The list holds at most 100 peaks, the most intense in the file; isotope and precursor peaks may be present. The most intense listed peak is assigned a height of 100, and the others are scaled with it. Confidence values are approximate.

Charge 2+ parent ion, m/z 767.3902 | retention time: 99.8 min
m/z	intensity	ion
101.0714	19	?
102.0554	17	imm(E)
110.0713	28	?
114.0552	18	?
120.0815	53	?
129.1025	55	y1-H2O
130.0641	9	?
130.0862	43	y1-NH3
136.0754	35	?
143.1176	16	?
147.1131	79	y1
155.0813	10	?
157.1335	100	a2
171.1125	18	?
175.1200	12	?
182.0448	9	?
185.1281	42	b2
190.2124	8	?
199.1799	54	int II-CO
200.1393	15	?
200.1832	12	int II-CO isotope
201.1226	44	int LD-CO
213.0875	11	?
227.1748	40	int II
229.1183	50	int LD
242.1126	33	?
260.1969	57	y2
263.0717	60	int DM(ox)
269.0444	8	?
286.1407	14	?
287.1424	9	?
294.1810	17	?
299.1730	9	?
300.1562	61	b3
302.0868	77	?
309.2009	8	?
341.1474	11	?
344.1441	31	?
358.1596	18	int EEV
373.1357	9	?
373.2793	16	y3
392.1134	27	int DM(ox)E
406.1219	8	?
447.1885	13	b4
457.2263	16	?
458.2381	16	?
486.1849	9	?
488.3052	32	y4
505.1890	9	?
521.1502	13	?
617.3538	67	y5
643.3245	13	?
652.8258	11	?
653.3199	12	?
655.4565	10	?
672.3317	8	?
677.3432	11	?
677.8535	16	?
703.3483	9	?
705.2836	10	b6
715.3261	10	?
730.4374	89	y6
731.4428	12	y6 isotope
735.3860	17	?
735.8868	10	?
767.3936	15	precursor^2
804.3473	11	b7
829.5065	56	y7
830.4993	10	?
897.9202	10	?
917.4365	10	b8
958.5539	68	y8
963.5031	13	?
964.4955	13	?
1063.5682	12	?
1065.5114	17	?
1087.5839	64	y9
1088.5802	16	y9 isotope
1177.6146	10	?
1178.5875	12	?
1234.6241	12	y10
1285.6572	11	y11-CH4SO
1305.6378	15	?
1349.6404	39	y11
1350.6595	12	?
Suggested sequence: ALDM(ox)EEVIEDIIK (0.99)
Theoretical neutral mass: 1532.7644 Da
Precursor error: +1.0 ppm
Cleavages seen: 11 of 12
Precursor neutral mass: 1532.766 Da
Order not shown by the fragments: A1-L2

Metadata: Species: Arabidopsis thaliana. Digestion of the proteins employed trypsin. Fragmentation by HCD; spectra measured on Q Exactive HF.